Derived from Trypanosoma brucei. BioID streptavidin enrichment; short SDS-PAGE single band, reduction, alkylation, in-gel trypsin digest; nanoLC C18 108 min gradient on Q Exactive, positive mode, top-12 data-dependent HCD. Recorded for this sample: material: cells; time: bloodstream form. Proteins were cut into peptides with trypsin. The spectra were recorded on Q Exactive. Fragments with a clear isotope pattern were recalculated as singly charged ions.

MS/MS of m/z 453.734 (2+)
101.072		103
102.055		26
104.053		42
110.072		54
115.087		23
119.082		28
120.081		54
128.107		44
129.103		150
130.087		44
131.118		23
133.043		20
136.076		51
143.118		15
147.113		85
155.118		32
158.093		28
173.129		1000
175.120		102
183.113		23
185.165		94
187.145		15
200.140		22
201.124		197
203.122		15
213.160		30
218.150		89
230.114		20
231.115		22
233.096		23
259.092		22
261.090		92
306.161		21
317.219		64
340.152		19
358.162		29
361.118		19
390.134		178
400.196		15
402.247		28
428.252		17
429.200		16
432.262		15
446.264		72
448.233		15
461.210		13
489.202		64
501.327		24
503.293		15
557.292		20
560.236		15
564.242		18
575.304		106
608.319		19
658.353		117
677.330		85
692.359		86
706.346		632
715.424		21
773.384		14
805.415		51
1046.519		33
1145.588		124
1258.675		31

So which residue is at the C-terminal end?
Lysine, symbol K.

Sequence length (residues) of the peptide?
The peptide is 8 residues long.

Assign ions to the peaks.
y1 = 147.113, y2 = 218.150, y3 = 317.219, y4 = 446.264, y5 = 575.304, y6 = 706.346, y7 = 805.415, b2 = 201.124, b4 = 461.210, y1-18 = 129.103, y1-17 = 130.087, y2-18 = 200.140, y4-18 = 428.252, y5-18 = 557.292, b2-18 = 183.113, a2 = 173.129, internal-VM-28 = 203.122, internal-VM = 231.115, internal-ME-28 = 233.096, internal-EE = 259.092, internal-ME = 261.090, internal-EEV-18 = 340.152, internal-EEV = 358.162, internal-MEE = 390.134, internal-EEVA = 429.200, internal-VMEE = 489.202, imm. E = 102.055, imm. M = 104.053

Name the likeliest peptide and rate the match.
TVMEEVAK
Confidence: 99%